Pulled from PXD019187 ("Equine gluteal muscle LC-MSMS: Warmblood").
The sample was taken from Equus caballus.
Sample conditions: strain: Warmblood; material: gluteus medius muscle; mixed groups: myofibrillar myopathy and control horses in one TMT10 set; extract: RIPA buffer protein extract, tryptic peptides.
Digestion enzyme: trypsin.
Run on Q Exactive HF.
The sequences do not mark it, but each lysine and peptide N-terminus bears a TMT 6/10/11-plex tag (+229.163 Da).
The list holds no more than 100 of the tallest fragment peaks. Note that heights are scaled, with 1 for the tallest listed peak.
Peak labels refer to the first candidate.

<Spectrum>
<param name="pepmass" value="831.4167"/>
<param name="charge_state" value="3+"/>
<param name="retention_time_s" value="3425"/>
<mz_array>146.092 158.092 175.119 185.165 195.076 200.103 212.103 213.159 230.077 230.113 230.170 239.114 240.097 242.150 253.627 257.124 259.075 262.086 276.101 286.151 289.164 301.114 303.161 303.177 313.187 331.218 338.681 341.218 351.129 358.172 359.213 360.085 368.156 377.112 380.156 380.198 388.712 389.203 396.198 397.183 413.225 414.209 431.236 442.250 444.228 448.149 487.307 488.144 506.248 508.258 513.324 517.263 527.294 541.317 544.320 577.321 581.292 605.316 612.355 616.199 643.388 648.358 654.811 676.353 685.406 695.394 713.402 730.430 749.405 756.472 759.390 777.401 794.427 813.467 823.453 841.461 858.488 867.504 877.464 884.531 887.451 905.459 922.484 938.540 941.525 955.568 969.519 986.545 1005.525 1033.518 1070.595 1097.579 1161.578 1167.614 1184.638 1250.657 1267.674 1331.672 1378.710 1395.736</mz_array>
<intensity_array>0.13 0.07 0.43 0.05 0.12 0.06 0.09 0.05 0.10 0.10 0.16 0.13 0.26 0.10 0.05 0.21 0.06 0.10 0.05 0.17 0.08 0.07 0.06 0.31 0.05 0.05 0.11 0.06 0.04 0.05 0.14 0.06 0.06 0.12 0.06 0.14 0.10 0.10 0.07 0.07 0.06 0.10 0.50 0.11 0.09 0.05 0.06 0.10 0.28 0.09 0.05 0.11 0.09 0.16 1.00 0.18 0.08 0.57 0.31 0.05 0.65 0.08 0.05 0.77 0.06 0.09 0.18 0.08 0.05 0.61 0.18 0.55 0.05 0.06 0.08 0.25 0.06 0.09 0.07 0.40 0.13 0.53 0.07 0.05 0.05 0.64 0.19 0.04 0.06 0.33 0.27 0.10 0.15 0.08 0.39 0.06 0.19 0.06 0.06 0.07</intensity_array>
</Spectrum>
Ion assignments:
175.119: y1 +R
303.177: y2 +Q
431.236: y3 +Q
544.320: y4 +L
643.388: y5 +V
756.472: y6 +L
884.531: y7 +Q
955.568: y8 +A
1070.595: y9 +D
1184.638: y10 +N
1331.672: y11 +M(+15.99)
359.213: b1 +E
506.248: b2 +M(+15.99)
605.316: b3 +V
676.353: b4 +A
777.401: b5 +T
905.459: b6 +Q
1033.518: b7 +Q
1161.578: b8 +Q
158.092: y1-17
286.151: y2-17
413.225: y3-18
414.209: y3-17
527.294: y4-17
867.504: y7-17
938.540: y8-17
1167.614: y10-17
1267.674: y11-64
1395.736: y12-64
442.250: b2-64
541.317: b3-64
612.355: b4-64
713.402: b5-64
759.390: b5-18
841.461: b6-64
887.451: b6-18
969.519: b7-64
1097.579: b8-64
331.218: a1
577.321: a3
648.358: a4
749.405: a5
877.464: a6
1005.525: a7
185.165: internal-LV-28
200.103: internal-AQ
212.103: internal-TQ-18
213.159: internal-LV
230.077: internal-ND
230.113: internal-TQ
242.150: internal-QL
257.124: internal-QQ
262.086: internal-M(+15.99)N
276.101: internal-QM(+15.99)
301.114: internal-NDA
313.187: internal-AQL
341.218: internal-QLV
358.172: internal-TQQ
377.112: internal-M(+15.99)ND
448.149: internal-M(+15.99)NDA
230.170: intact tag
Best match: EM(+15.99)VATQQQM(+15.99)NDAQLVLQQR 0.99
Chemical formula: C99[13C]4H175N30[15N]O36S2; Theoretical neutral mass: 2491.2362 Da; Error: -3.2 ppm; Intensity explained: 81%; Cleavages seen: 18 of 18; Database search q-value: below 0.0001; From protein: NADH dehydrogenase [ubiquinone] 1 beta subcomplex subunit 7 (NDUFB7, F6QMH7); Taxon: Equus caballus; Neutral mass: 2491.228 Da; Residues the ladder does not order: none